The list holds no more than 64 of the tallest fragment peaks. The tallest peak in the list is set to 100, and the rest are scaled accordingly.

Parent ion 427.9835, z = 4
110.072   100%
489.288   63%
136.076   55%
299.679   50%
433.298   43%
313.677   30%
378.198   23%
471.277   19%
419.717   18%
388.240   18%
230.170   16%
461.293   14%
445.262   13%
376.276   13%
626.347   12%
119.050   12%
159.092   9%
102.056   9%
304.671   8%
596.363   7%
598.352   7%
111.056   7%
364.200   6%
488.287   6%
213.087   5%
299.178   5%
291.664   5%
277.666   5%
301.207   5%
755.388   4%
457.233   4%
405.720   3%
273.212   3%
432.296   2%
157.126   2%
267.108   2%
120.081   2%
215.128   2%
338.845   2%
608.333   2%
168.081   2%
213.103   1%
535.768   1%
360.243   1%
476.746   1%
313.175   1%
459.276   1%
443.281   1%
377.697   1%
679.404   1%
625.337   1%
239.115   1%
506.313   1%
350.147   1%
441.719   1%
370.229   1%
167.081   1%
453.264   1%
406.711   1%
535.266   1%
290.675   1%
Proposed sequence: (+229.16)-ASTHETWAYGK(+229.16)
Confidence: almost certain
Modifications: a TMT 6/10/11-plex tag on the N-terminus and a TMT 6/10/11-plex tag on K11
Molecular formula: C72[13C]8H119N17[15N]2O22
Precursor mass error: +3.7 ppm
Protein match: Alpha-actinin-2 (Actn2, Q9JI91)
Protein's organism: Mus musculus
Precursor neutral mass: 1707.905 Da
Assigned peaks: E immonium (102.056), H immonium (110.072), Y immonium (136.076), W immonium (159.092), cleaved tag (230.170), internal TH (239.115), internal HE (267.108), a1 (273.212), b1 (301.207), b4-H2O 2+ (304.671), b4 2+ (313.677), a2 (360.243), b2-H2O (370.229), y1 (376.276), b5 2+ (378.198), b2 (388.240), b6-H2O 2+ (419.717), y2 (433.298), a3 (461.293), b3-H2O (471.277), b3 (489.288), y3 (596.363), a4 (598.352), b4-H2O (608.333), b4 (626.347), b5 (755.388)

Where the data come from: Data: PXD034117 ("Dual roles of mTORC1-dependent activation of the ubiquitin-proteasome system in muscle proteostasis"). The sample material stems from Mus musculus. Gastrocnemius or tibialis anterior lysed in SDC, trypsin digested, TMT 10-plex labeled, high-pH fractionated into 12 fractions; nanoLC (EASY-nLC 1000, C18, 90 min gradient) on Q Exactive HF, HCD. Sample details: material: skeletal muscle. The proteins had been digested by trypsin. The peptides were measured on Q Exactive HF.